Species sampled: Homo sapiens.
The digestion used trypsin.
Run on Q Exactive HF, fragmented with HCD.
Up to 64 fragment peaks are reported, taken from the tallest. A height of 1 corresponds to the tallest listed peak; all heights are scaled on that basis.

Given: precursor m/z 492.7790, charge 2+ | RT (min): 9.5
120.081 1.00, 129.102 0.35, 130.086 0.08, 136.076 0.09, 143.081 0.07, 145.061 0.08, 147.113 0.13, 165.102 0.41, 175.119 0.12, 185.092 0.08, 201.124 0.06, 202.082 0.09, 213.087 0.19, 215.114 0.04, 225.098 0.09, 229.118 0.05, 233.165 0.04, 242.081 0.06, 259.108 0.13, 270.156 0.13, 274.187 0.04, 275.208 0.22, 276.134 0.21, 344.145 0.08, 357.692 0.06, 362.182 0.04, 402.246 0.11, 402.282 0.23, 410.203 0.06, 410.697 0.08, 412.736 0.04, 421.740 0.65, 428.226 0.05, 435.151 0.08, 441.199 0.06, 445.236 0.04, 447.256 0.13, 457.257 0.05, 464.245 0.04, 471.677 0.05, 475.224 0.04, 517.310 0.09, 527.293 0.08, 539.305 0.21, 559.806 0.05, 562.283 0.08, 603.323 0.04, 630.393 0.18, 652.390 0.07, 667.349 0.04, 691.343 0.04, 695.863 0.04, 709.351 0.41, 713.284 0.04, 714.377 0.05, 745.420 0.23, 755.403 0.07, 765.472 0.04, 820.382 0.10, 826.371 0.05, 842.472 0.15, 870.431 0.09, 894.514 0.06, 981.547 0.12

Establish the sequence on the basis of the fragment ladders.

The precursor sits at m/z 492.7790 with charge 2+, so the neutral mass is 983.543 Da.

Stepping through the y ions from the C-terminus, beginning from water plus a proton (19.018):
y1 147.113: +128.095 = K
y3 402.282: +255.169 = a mass that would fit R + V
y4 517.310: +115.028 = D
y5 630.393: +113.083 = L/I
y6 745.420: +115.027 = D
y7 842.472: +97.052 = P
Step from the last y ion to MH+: 142.08 = possibly A + A

Sequence with mass gaps: [142.08]PDLD[255.169]K. Leu and Ile weigh the same, so both are written L.

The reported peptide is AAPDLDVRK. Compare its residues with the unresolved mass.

142.08: AA, 142.074 by calculation
255.169: VR, 255.170 by calculation
Calculated mass 983.540 Da; observed 983.543 Da.

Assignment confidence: 99%
Fragment matches: 129.102 (y(1)-H2O) | 130.086 (y(1)-NH3) | 143.081 (b(2)) | 147.113 (y(1)) | 344.145 (internal-DLD) | 402.282 (y(3)) | 412.736 (y(7)-H2O²⁺) | 421.740 (y(7)²⁺) | 441.199 (internal-PDLD) | 457.257 (y(8)²⁺) | 517.310 (y(4)) | 630.393 (y(5)) | 745.420 (y(6)) | 842.472 (y(7))